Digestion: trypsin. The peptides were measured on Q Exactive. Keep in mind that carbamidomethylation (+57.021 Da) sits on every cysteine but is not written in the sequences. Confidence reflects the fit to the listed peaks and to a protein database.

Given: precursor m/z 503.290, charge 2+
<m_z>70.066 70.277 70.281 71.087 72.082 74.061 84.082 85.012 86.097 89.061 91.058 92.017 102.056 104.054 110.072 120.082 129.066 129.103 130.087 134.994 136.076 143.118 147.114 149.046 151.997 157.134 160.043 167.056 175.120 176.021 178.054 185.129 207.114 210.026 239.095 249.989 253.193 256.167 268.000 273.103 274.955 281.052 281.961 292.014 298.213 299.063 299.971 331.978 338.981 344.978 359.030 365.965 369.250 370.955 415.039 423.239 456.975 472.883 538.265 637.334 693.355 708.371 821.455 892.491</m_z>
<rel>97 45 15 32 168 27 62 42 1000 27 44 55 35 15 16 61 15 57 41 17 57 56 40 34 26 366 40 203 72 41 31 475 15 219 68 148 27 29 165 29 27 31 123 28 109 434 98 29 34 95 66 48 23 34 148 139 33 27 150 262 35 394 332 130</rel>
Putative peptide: LALAVDTFR [0.99]
Mods: none
Calculated monoisotopic mass: 1004.5655 Da
Explained intensity: 55%
Bond coverage: 7 of 8
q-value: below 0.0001
Precursor neutral mass: 1004.565 Da
Fragment annotation: {"72.082": "imm(V)", "74.061": "imm(T)", "86.097": "imm(L/I)", "120.082": "imm(F)", "157.134": "a2+", "175.120": "y1+", "185.129": "b2+", "256.167": "ALA internal", "298.213": "b3+", "369.250": "b4+", "423.239": "y3+", "538.265": "y4+", "637.334": "y5+", "708.371": "y6+", "821.455": "y7+", "892.491": "y8+"}